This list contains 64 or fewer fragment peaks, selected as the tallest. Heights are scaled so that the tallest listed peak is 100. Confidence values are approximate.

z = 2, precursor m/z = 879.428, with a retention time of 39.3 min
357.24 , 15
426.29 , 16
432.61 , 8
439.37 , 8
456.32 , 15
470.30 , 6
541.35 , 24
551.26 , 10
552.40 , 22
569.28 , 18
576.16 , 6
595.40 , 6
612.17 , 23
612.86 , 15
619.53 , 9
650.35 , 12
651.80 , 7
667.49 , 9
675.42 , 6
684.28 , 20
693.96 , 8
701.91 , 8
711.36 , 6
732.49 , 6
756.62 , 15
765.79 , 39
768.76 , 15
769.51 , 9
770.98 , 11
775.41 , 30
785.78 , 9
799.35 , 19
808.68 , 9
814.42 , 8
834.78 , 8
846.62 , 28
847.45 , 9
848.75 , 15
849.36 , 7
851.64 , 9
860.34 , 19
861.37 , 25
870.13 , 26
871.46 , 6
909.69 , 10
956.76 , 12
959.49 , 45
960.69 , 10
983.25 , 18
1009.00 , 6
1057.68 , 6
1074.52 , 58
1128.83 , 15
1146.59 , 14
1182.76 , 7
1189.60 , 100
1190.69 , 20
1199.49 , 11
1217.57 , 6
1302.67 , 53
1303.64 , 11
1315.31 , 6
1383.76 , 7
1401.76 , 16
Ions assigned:
ion	m/z
y4	426.29
y5 +N[+0.9840]	541.35
y7 +YA	775.41
y9 +IA	959.49
y10 +D	1074.52
y11 +N[+0.9840]	1189.60
y12 +L	1302.67
y12²⁺	651.80
y13 +V	1401.76
y14²⁺ +E	765.79
b3 +NLE	357.24
b4 +V	456.32
b5 +L	569.28
b6 +N[+0.9840]	684.28
b7 +D	799.35
b10 +IAY	1146.59
b11 +A	1217.57
y13-H2O	1383.76
b4-NH3	439.37
b5-NH3	552.40
b6-NH3	667.49
y11+i	1190.69
y12+i	1303.64
Best hit: NLEVLN[+0.9840]DIAYAN[+0.9840]GGHR
Assignment confidence: 0.99
Modifications: deamidation on N6 and deamidation on N12
Measured neutral mass: 1756.841 Da

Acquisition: The specimen is from Verticillium longisporum. Sample details: strain: Vl43; material: culture supernatant (exoproteome); medium: simulated xylem medium; time: 4 days in test medium after 4 days pre-culture. The peptides result from digestion with trypsin. The measurements used LTQ Orbitrap Velos as the mass spectrometer and CID for fragmentation. The fragment scans are low resolution (about ±0.5 m/z).